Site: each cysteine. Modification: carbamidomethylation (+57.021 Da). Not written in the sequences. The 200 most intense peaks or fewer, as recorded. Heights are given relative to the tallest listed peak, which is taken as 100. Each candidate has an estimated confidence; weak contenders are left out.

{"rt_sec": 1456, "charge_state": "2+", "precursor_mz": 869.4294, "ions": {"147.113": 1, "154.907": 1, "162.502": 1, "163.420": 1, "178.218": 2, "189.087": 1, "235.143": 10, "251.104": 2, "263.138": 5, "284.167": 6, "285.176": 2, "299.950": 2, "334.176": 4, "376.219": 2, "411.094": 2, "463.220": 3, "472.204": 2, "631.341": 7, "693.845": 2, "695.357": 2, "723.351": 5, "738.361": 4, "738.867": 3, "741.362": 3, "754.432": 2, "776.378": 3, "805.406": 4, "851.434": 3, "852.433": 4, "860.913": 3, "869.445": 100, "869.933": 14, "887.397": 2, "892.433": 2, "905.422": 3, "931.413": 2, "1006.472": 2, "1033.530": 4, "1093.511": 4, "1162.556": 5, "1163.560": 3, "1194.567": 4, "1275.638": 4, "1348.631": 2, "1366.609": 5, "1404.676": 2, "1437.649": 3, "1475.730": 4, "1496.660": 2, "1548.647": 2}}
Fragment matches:
147.113 y1
776.378 y6
905.422 y7
1033.530 y8
1162.556 y9
1275.638 y10
1404.676 y11
1475.730 y12
738.361 y12 2+
263.138 b2
334.176 b3
463.220 b4
887.397 y7-H2O
693.845 y11-H2O 2+
723.351 b12-NH3 2+
235.143 a2
860.913 precursor-NH3 2+
738.867 y12 2+ isotope
1163.560 y9 isotope
Proposed peptides:
  YVAEIEKEKEENEK [secure]
Mods: none
Elemental formula: C75H120N18O29
Calculated monoisotopic mass: 1736.8469 Da
Error: -1.5 ppm
Bonds covered: 8 of 13
Precursor neutral mass: 1736.844 Da
Stretches of unproven order: Y1-V2, K9-E13

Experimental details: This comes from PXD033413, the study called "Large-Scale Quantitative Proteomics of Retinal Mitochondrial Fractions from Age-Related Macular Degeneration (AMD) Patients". The sample derives from Homo sapiens. The digestion used trypsin. Acquisition instrument: Orbitrap Fusion Lumos.